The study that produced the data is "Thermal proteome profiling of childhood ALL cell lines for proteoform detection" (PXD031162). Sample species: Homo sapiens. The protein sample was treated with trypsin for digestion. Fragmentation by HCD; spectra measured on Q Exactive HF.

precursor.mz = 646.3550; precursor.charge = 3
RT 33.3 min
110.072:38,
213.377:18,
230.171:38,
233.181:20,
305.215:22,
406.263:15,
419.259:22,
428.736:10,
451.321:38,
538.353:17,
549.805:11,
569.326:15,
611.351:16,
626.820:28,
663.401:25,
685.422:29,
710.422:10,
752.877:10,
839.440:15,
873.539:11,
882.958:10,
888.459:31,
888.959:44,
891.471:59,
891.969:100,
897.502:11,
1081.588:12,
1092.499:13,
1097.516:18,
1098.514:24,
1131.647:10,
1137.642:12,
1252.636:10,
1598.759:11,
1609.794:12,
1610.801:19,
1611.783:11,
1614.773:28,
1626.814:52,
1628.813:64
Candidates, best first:
  [+304.2071]-TYMRPSPDFSK[+304.2071] [99%]
Modifications: a TMTpro tag on the N-terminus and a TMTpro tag on K11
Precursor mass error: +3.0 ppm
Intensity explained: 23%
Bond coverage: 7 of 10
From protein: Tyrosyl-DNA phosphodiesterase 1 (TDP1, Q9NUW8)
Species: Homo sapiens
Peak annotations: 451.321: y1, 538.353: y2, 685.422: y3, 897.502: y5, 1081.588: y7, 406.263: b1, 569.326: b2, 428.736: b4++, 1252.636: b8, 626.820: b8++, 839.440: b4-NH3, 305.215: cleaved tag